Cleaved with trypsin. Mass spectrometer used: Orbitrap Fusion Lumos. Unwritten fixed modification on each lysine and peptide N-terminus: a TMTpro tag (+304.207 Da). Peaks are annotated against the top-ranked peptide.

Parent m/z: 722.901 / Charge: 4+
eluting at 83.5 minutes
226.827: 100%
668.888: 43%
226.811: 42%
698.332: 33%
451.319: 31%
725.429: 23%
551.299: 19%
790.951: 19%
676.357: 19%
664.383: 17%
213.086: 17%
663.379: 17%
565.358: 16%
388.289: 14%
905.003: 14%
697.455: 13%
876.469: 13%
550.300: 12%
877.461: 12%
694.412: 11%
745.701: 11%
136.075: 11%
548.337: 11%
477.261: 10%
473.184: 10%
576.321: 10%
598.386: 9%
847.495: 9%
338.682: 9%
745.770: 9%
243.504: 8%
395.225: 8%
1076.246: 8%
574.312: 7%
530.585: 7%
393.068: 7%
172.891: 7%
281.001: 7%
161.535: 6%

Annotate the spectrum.
y1 +K: 451.32
y2 +N: 565.36
b4: 676.36
b7 2+ +IDK: 668.89
b8 2+ +I: 725.43
b9 2+ +M: 790.95
b10 2+ +I: 847.50
b11 2+ +D: 905.00
y2-NH3: 548.34

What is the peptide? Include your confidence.
DQAGIDKIMIDLDGTENK
Certainty: 99%